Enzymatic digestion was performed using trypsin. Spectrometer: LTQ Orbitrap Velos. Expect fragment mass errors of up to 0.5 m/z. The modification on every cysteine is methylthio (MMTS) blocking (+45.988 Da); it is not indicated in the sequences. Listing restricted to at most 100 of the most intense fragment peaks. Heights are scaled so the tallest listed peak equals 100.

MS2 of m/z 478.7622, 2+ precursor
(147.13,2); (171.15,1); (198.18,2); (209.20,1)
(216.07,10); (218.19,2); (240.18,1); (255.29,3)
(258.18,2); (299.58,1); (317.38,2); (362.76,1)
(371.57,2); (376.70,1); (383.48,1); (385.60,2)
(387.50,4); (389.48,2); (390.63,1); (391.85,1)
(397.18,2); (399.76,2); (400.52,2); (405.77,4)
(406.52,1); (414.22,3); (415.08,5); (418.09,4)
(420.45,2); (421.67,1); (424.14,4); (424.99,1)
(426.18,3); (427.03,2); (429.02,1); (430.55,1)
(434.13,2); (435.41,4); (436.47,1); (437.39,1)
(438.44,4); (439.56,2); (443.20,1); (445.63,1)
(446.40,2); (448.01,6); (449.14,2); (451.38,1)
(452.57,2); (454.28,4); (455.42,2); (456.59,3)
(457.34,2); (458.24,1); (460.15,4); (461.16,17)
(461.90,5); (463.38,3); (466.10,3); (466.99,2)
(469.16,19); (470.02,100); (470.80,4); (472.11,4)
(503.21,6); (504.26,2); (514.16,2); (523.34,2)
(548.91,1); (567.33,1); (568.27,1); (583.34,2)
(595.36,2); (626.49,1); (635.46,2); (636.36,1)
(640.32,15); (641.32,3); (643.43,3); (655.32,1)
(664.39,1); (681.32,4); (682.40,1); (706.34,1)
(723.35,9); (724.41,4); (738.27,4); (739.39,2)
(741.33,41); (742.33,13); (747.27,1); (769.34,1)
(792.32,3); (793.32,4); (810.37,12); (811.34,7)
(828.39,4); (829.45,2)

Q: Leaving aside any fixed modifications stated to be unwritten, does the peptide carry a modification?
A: Modifications to report: none.

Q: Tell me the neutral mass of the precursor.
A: The value is 955.510 Da, the product of (m/z − 1.00728) and 2.

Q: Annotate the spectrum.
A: 198.18 = b2-H2O | 216.07 = b2 | 454.28 = b4 | 470.02 = precursor-H2O(2+) | 503.21 = y4 | 504.26 = y4 isotope | 640.32 = y5 | 641.32 = y5 isotope | 681.32 = b6 | 682.40 = b6 isotope | 723.35 = y6-H2O | 741.33 = y6 | 742.33 = y6 isotope | 792.32 = b7-H2O | 793.32 = b7-NH3 | 810.37 = b7 | 811.34 = b7 isotope

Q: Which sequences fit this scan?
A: {"SKTHNLEK": "confident"}

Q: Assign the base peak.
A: The peak at m/z 470.02 is precursor-H2O(2+): the whole peptide after loss of water.

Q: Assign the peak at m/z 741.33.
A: That's y6 at m/z 741.33, in other words the last 6 residues (THNLEK), charge 1+.